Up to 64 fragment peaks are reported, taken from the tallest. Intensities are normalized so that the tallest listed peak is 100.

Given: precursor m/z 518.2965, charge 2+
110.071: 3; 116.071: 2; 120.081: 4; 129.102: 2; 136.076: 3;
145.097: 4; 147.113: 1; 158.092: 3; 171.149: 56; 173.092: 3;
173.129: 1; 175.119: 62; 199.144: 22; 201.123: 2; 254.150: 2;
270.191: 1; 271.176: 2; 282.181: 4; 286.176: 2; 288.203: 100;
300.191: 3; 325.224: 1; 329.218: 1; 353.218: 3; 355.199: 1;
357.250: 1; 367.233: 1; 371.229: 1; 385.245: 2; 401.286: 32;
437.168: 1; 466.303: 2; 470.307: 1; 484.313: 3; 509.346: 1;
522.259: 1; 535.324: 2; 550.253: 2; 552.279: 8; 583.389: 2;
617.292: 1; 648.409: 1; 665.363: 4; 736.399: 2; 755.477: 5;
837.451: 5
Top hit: VVTALC[Trioxidation]LLR
Certainty: 90%
Close rivals: nothing close
PTMs: trioxidation on C6; Chemical formula: C44H82N12O14S; Mass error: -0.9 ppm; Explained intensity: 90%; Backbone bonds with an ion: 7 of 8; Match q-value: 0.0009; Protein match: Cytochrome P450 4B1 (Cyp4b1, Q64462); Residues: 465-473; Protein's organism: Mus musculus; Neutral mass: 1034.578 Da
Fragment assignments:
175.119 y1 +R
288.203 y2 +L
401.286 y3 +L
552.279 y4 +C[Trioxidation]
665.363 y5 +L
736.399 y6 +A
837.451 y7 +T
199.144 b2 +VV
300.191 b3 +T
371.229 b4 +A
484.313 b5 +L
158.092 y1-NH3
270.191 y2-H2O
271.176 y2-NH3
282.181 b3-H2O
353.218 b4-H2O
466.303 b5-H2O
617.292 b6-H2O
171.149 a2
145.097 internal-TA-CO
173.092 internal-TA
173.129 internal-VT-CO
201.123 internal-VT
286.176 internal-TAL
385.245 internal-VTAL
437.168 internal-TALC[Trioxidation]

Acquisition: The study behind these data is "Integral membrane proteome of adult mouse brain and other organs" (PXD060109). Sample source (organism): Mus musculus. The sample: genotype: wild type; material: lung; extract: integral membrane fraction (carbonate-extracted); time: adult. Protease for the digest: trypsin.